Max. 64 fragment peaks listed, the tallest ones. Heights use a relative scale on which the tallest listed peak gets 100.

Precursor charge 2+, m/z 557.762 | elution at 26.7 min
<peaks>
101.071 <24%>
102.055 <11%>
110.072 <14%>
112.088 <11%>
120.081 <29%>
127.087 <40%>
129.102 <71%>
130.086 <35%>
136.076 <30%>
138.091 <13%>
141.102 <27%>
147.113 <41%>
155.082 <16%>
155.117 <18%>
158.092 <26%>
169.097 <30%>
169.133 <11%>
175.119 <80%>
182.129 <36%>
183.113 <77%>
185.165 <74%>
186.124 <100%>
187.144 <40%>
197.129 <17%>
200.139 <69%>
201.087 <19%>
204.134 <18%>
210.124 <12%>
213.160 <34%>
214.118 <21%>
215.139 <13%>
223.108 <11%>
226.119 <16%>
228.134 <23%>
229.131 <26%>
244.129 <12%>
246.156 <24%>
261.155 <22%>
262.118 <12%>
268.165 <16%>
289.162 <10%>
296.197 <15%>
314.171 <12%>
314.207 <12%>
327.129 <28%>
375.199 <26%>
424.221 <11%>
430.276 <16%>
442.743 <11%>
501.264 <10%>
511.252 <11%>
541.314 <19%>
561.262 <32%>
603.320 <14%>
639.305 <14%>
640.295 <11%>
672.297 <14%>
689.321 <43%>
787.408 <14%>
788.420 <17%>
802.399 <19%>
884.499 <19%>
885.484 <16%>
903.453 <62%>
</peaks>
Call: NVNFTDYNK [very high, 98%]
Modified residues: none | Theoretical neutral mass: 1113.5091 Da | From protein: NADH dehydrogenase subunit 11 (nad11-b, F1DGQ3) | Protein's organism: Phaeodactylum tricornutum | Residues whose order the peaks leave open: N1-V2, N3-F4, T5-D6
Peak identities: 120.081 -> imm F, 129.102 -> y1-H2O, 130.086 -> y1-NH3, 136.076 -> imm Y, 147.113 -> y1, 186.124 -> a2, 214.118 -> b2, 244.129 -> y2-NH3, 261.155 -> y2, 424.221 -> y3, 640.295 -> y5
Another precursor seems to contribute: LVTLQADEAR (2+), giving 175.119 -> y1, 213.160 -> b2, 246.156 -> y2, 314.207 -> b3, 375.199 -> y3, 561.262 -> y5, 689.321 -> y6, 802.399 -> y7, 903.453 -> y8

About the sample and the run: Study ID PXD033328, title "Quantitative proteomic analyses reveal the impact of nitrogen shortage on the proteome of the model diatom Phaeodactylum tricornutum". Sample from Phaeodactylum tricornutum. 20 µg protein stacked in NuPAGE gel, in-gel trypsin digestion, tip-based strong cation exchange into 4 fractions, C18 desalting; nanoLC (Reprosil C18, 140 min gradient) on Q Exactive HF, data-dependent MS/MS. Experimental condition: strain: Pt1 CCMP2561; material: cells; time: 7 days. The peptides come from proteins digested with trypsin. The mass spectrometer used was Q Exactive HF, with HCD as the fragmentation method.